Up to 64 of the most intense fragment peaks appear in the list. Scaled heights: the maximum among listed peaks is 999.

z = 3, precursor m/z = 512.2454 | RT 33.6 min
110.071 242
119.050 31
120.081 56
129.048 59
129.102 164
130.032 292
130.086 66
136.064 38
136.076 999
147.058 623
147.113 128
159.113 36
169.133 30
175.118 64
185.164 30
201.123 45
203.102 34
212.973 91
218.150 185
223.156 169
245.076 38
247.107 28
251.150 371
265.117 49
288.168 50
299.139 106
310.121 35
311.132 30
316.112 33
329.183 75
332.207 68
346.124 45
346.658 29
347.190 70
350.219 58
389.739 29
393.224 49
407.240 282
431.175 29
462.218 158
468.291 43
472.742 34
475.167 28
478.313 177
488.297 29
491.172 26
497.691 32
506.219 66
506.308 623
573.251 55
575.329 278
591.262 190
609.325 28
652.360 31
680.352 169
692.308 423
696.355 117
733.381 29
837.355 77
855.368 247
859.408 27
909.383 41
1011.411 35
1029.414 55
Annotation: 110.071: immonium H, 129.102: y1-H2O, 130.086: y1-NH3, 136.076: immonium Y, 147.113: y1, 201.123: y2-NH3, 218.150: y2, 223.156: a2, 245.076: internal ED, 247.107: internal YT-H2O, 251.150: b2, 265.117: internal YT, 316.112: internal DEA, 329.183: y3-H2O, 332.207: b3-H2O, 346.124: internal TED, 346.658: y6^2+, 347.190: y3, 350.219: b3, 407.240: b4, 462.218: y4, 472.742: b8^2+, 475.167: internal TEDE, 478.313: a5, 488.297: b5-H2O, 506.308: b5, 573.251: y5-H2O, 591.262: y5, 652.360: a6, 680.352: b6, 692.308: y6, 837.355: y7-H2O, 855.368: y7, 1011.411: y8-H2O, 1029.414: y8
Best match: HLVGVC(+71.04)YTEDEAK
Conf.: 99%
Next best: -
Molecular formula: C66H103N17O23S
Theoretical neutral mass: 1533.7133 Da
Intensity explained: 70%
Backbone bonds with an ion: 11 of 12
Species: Bos taurus
Neutral mass: 1533.714 Da
Order taken from the database: H1-L2

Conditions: Sample: Bos taurus. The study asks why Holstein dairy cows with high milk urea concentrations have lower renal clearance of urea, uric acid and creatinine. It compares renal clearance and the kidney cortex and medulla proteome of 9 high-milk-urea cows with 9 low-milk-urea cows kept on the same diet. Conditions of this sample: strain: German Holstein; material: kidney cortex and medulla; medium: total mixed ration, 15% crude protein. Proteins were proteolysed with trypsin. MS/MS acquired on Q Exactive HF.